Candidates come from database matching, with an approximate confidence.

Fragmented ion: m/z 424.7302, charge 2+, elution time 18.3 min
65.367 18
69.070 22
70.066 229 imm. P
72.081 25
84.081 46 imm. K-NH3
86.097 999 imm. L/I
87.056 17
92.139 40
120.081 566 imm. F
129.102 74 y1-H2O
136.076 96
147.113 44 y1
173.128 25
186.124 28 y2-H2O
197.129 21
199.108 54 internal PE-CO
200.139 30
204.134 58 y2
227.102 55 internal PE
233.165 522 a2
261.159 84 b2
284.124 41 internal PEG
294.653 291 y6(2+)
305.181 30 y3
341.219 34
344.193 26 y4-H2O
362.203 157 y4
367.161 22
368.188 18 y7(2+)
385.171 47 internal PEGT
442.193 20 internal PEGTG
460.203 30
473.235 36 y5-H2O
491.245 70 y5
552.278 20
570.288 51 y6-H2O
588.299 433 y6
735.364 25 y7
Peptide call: IFPEGTGK
Assignment confidence: 99%
Molecular formula: C39H61N9O12
Share of listed intensity explained: 91%
Bond coverage: 7 of 7
Protein: Beta-glucosidase A (bglA, P26208)
Neutral mass: 847.446 Da

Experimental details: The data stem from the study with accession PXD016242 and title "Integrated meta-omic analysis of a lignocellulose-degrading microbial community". Sample conditions: organism: SEM1b microbial consortium (Ruminiclostridium thermocellum, Coprothermobacter proteolyticus, Methanothermobacter thermautotrophicus and others); material: cells from culture; medium: spruce cellulose medium; time: 23 h. The sample was digested using trypsin. Measured on Q Exactive (HCD).